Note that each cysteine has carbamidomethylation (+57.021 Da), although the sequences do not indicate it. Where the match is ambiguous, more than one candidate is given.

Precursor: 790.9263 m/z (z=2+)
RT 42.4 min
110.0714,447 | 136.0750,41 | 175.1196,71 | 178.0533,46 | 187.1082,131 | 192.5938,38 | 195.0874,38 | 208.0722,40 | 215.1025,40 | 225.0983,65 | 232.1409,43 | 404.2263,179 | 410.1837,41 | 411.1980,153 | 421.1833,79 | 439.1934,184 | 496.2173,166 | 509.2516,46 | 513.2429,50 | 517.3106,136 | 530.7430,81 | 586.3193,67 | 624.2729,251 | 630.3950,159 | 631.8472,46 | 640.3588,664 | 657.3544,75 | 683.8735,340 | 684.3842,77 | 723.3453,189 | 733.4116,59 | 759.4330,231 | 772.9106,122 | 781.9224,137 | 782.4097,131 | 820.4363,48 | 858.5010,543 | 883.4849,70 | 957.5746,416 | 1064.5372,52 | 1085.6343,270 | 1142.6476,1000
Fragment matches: {"175.12": "y(1) +R", "232.14": "y(2) +G", "404.23": "y(4) +TA", "517.31": "y(5) +I", "630.40": "y(6) +L", "759.43": "y(7) +E", "858.50": "y(8) +V", "957.57": "y(9) +V", "1085.63": "y(10) +Q", "1142.65": "y(11) +G", "640.36": "y(12)++ +H", "683.87": "y(13)++ +S", "733.41": "y(14)++ +V", "215.10": "b(2) +DV", "439.19": "b(4) +SH", "496.22": "b(5) +G", "624.27": "b(6) +Q", "723.35": "b(7) +V", "1064.54": "b(10) +VEL", "631.85": "y(12)-NH3++", "421.18": "b(4)-H2O", "187.11": "a(2)", "411.20": "a(4)", "781.92": "parent-H2O++", "782.41": "parent-NH3++", "195.09": "HG internal", "225.10": "SH internal", "110.07": "Imm-H"}
Possible identities:
- DVSHGQVVELITAGR (confidence 99%)
Modified residues: none | Molecular formula: C67H113N21O23 | Cleavages seen: 13 of 14 | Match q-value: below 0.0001 | Protein: ABC transport system ATP-binding protein (RAM_13125, A0A9R0U826) | Protein's organism: Amycolatopsis mediterranei | Precursor neutral mass: 1579.838 Da

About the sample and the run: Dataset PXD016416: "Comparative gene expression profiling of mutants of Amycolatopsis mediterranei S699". Species sampled: Amycolatopsis mediterranei S699. The sample: material: cells. Protease used: trypsin. Source instrument: Q Exactive.